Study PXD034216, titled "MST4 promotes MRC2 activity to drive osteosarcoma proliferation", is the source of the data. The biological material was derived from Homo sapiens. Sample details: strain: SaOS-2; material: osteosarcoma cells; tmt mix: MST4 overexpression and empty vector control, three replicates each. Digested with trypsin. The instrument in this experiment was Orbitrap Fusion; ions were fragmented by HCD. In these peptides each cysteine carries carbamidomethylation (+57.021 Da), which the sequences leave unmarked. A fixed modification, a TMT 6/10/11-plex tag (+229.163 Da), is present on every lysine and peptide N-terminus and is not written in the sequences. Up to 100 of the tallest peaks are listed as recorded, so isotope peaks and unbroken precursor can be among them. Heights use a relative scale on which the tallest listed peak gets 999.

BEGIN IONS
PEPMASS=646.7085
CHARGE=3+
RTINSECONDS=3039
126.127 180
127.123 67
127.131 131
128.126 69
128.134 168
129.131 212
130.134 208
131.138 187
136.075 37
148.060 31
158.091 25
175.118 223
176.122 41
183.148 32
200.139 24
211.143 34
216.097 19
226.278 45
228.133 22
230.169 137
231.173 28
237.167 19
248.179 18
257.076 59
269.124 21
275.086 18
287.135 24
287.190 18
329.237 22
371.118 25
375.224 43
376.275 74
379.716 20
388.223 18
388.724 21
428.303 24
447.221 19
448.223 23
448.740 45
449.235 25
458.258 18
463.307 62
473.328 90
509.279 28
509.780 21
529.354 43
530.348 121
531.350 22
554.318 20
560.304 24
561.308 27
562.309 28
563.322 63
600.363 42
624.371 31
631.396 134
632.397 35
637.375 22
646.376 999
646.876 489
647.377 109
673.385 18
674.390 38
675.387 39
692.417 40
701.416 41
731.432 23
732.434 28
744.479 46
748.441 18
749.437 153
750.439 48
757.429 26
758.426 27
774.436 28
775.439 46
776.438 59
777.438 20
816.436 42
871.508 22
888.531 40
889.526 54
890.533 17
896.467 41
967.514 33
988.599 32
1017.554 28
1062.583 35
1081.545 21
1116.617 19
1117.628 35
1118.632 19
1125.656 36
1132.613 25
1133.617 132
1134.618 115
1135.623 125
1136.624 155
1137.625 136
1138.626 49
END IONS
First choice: VVTYGM(+15.99)ANLLTGPK
How sure: 99%
Mods: oxidation on M6
Elemental formula: C82[13C]8H150N18[15N]2O24S
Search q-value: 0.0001
From protein: Synaptic vesicle membrane protein VAT-1 homolog (VAT1, Q99536)
Protein's organism: Homo sapiens
Observed mass: 1937.104 Da
Order not fixed by the main ion series: none
Fragment ions:
| m/z | ion |
|---|---|
| 376.28 | y1 |
| 473.33 | y2 |
| 237.17 | y2 2+ |
| 530.35 | y3 |
| 631.40 | y4 |
| 744.48 | y5 |
| 329.24 | b1 |
| 428.30 | b2 |
| 529.35 | b3 |
| 692.42 | b4 |
| 749.44 | b5 |
| 896.47 | b6 |
| 967.51 | b7 |
| 1081.55 | b8 |
| 731.43 | b5-H2O |
| 1017.55 | b8-CH4SO |
| 136.08 | immonium Y |
| 230.17 | tag ion |
| 126.13 | reporter ion |
| 127.12 | reporter ion |
| 127.13 | reporter ion |
| 128.13 | reporter ion |
| 128.13 | reporter ion |
| 129.13 | reporter ion |
| 130.13 | reporter ion |
| 131.14 | reporter ion |
| 231.17 | tag ion iso1 |
| 531.35 | y3 iso1 |
| 632.40 | y4 iso1 |
| 750.44 | b5 iso1 |